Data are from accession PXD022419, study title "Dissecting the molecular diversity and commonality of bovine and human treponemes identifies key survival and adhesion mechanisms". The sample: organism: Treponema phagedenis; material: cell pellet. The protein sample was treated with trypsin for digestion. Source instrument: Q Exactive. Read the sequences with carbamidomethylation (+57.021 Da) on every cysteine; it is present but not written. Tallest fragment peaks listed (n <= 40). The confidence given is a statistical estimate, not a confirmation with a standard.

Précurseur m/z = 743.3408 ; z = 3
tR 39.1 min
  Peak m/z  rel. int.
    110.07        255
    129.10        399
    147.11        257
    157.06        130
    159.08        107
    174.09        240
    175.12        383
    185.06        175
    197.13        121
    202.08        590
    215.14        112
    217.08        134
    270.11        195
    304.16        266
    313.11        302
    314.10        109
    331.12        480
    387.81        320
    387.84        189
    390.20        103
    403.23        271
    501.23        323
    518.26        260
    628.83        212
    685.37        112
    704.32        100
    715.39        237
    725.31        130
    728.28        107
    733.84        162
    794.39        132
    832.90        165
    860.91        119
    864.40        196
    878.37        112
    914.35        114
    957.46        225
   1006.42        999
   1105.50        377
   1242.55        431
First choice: NSELGPM[Oxidation]QLHVGANMDQNEK [near certain, 99%]
PTMs: oxidation on M7; Calculated mass: 2226.9998 Da; Mass error: +0.4 ppm; Intensity explained: 61%; Bond coverage: 10 of 19; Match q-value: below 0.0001; From protein: Flagellin (flaB, A0A0B7GXE1); Residues: 143-162; Measured neutral mass: 2227.001 Da
Labelled peaks: 110.07 [imm H], 129.10 [y1-H2O], 147.11 [y1], 174.09 [a2], 185.06 [b2-NH3], 202.08 [b2], 217.08 [int. SE], 313.11 [b3-H2O], 314.10 [b3-NH3], 331.12 [b3], 390.20 [y3], 501.23 [b5], 518.26 [y4], 733.84 [y13-NH3++], 864.40 [y15++], 878.37 [y7], 1006.42 [y9], 1105.50 [y10], 1242.55 [y11]